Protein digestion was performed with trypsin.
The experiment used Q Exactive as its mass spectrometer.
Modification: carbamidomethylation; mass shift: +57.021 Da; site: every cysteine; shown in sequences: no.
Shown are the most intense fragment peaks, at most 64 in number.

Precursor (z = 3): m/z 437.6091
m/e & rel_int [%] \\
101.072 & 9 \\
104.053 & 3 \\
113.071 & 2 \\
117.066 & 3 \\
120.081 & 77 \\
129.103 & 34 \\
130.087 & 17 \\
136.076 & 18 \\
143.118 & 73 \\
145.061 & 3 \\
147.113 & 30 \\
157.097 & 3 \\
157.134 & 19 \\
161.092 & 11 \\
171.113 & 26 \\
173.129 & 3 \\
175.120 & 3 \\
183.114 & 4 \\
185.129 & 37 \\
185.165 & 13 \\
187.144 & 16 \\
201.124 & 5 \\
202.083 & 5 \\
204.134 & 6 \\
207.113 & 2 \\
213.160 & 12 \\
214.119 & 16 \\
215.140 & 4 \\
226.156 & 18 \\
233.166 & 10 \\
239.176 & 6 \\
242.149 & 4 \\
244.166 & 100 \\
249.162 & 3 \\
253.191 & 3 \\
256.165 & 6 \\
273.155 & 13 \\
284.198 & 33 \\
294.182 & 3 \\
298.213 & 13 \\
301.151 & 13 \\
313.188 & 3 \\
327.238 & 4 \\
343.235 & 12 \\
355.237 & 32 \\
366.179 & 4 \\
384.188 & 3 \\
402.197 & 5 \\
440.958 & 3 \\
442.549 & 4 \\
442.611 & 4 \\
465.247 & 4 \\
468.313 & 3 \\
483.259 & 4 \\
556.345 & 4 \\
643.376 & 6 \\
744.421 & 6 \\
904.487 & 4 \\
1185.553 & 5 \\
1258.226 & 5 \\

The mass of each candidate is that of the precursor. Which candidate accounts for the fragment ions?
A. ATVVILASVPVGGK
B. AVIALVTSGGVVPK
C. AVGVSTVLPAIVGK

B - AVIALVTSGGVVPK.

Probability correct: 99%
Annotated peaks: {"y1": 147.113, "y2": 244.166, "y3": 343.235, "y6": 556.345, "y7": 643.376, "y8": 744.421, "b2": 171.113, "b3": 284.198, "b4": 355.237, "b5": 468.313, "y1-H2O": 129.103, "y1-NH3": 130.087, "y2-H2O": 226.156, "y7-H2O²⁺": 313.188, "a2": 143.118, "a4": 327.238, "internal SG-CO": 117.066, "internal SG": 145.061, "internal GV": 157.097, "internal IA-CO": 157.134, "internal VT-CO": 173.129, "internal VT-H2O": 183.114, "internal IA": 185.129, "internal VI-CO": 185.165, "internal VT": 201.124, "internal SGG": 202.083, "internal VI": 213.160, "internal GGV": 214.119, "internal GVV": 256.165, "internal IAL": 298.213, "internal SGGV": 301.151}